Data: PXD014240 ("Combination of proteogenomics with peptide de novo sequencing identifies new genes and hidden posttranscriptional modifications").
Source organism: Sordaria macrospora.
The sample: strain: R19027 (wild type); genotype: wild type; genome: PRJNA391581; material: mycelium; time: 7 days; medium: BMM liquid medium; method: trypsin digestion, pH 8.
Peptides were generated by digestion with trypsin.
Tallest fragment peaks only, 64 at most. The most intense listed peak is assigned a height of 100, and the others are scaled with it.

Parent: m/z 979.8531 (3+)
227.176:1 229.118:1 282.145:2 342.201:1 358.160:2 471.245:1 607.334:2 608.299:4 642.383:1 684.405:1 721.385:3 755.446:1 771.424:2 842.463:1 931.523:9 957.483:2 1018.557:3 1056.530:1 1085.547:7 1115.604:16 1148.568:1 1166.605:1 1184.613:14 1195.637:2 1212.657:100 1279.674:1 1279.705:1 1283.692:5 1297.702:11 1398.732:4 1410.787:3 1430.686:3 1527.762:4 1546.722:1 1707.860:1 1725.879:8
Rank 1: KLETGLEADQVLIEDAPPSPIIGSTTSR
Conf.: 0.99
Monoisotopic mass: 2936.5342 Da
Bond coverage: 16 of 27
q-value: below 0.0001
Protein's organism: Sordaria macrospora
Neutral mass: 2936.537 Da
Ions assigned:
- 608.299: y6+
- 721.385: y7+
- 931.523: y9+
- 1018.557: y10+
- 1115.604: y11+
- 1212.657: y12+
- 1283.692: y13+
- 1398.732: y14+
- 1527.762: y15+
- 642.383: b6+
- 771.424: b7+
- 842.463: b8+
- 957.483: b9+
- 1085.547: b10+
- 1184.613: b11+
- 1297.702: b12+
- 1410.787: b13+
- 1725.879: b16+
- 1195.637: y12-NH3+
- 1166.605: b11-H2O+
- 1279.674: b12-H2O+
- 1707.860: b16-H2O+
- 227.176: internal LI
- 282.145: internal PPS
- 358.160: internal IED
- 471.245: internal LIED